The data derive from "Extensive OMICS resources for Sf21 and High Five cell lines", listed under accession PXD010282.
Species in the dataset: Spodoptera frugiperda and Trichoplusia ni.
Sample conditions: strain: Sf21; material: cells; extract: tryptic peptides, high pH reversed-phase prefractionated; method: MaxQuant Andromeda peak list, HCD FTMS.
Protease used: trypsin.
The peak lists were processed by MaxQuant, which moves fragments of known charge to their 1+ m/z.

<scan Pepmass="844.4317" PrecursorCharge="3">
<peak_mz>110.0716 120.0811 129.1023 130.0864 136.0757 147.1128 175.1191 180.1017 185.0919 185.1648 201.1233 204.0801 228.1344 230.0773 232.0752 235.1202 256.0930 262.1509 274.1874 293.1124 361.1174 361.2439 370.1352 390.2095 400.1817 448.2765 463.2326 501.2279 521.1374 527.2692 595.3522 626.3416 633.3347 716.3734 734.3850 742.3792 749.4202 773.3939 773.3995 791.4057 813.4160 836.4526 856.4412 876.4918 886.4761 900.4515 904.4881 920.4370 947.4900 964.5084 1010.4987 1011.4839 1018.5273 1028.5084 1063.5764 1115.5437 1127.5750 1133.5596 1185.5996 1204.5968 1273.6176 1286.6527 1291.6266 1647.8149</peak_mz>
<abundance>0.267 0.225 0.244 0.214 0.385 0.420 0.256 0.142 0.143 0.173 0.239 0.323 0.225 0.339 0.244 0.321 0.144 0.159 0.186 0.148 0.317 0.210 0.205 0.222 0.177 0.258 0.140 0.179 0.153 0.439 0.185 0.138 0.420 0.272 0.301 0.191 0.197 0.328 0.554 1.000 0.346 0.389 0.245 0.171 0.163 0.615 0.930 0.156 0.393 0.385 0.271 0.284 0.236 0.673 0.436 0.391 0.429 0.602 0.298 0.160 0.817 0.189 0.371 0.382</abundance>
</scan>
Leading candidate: HPEVGLTGINDASLVQSAM[Oxidation]FSTIK - 99%
Modified residues: oxidation on M19 | Elemental formula: C110H179N29O37S | Calculated mass: 2530.2737 Da | Bond coverage: 18 of 23 | Protein match: Farnesyl pyrophosphate synthase (LOC118266239, A0A2H1WV31) | Taxon: Spodoptera frugiperda | Measured neutral mass: 2530.273 Da
Matched peaks: y1 at 147.1128 | y3 at 361.2439 | y4 at 448.2765 | y6 at 742.3792 | y7 at 813.4160 | y8 at 900.4515 | y9 at 1028.5084 | y10 at 1127.5750 | b2 at 235.1202 | b4 at 463.2326 | b6 at 633.3347 | b7 at 734.3850 | b8 at 791.4057 | b9 at 904.4881 | b10 at 1018.5273 | b11 at 1133.5596 | b12 at 1204.5968 | b13 at 1291.6266 | y1-H2O at 129.1023 | y1-NH3 at 130.0864 | y7-CH4SO at 749.4202 | y8-CH4SO at 836.4526 | y9-CH4SO at 964.5084 | y9-H2O at 1010.4987 | y9-NH3 at 1011.4839 | y10-CH4SO at 1063.5764 | b7-H2O at 716.3734 | b8-H2O at 773.3939 | b9-H2O at 886.4761 | b11-H2O at 1115.5437 | b13-H2O at 1273.6176 | a9 at 876.4918 | int(SL) at 201.1233 | int(IN) at 228.1344 | int(ND) at 230.0773 | int(GIND) at 400.1817 | H immonium at 110.0716 | F immonium at 120.0811